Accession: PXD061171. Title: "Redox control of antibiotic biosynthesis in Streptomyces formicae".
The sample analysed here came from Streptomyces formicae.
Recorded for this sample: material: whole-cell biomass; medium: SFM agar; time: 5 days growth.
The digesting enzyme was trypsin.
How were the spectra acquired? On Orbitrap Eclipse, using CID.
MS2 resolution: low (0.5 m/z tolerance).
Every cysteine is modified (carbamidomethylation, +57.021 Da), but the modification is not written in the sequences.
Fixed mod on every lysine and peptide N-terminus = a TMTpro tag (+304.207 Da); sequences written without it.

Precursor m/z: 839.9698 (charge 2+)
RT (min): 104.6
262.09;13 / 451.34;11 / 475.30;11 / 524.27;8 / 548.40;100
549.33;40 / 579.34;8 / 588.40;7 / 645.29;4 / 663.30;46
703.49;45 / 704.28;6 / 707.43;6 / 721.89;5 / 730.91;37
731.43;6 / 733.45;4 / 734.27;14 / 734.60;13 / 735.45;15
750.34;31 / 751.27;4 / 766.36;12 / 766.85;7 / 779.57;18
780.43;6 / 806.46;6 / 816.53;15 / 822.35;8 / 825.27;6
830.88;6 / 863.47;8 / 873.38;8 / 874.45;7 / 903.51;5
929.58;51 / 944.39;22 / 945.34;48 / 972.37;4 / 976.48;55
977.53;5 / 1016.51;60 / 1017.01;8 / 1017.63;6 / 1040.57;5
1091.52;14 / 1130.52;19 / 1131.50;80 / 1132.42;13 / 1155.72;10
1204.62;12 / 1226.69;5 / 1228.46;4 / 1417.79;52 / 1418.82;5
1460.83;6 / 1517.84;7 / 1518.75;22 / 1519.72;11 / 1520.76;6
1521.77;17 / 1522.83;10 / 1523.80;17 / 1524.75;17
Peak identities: 976.48 [y8], 1417.79 [b10], 929.58 [b6], 703.49 [b4], 750.34 [y6], 816.53 [b5], 1091.52 [y9], 262.09 [y2], 1204.62 [y10], 475.30 [b2], 1155.72 [b8], 863.47 [y7], 524.27 [y4], 588.40 [b3], 830.88 [precursor-H2O²⁺], 1418.82 [b10 iso1], 977.53 [y8 iso1], 751.27 [y6 iso1], 733.45 [y6-NH3]
Possible peptides: {"GLLDLLPEFDSR": "confident, 99%"}
Modifications: only the fixed ones; Monoisotopic mass: 1677.9262 Da; Intensity explained: 31%; Bond coverage: 7 of 11; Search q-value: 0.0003; From protein: Uncharacterized protein (KY5_3950, A0A291QBM5); Position in protein: 54-65; Taxon: Streptomyces formicae; Order not fixed by the main ion series: G1-L2, P7-E8, F9-D10, S11-R12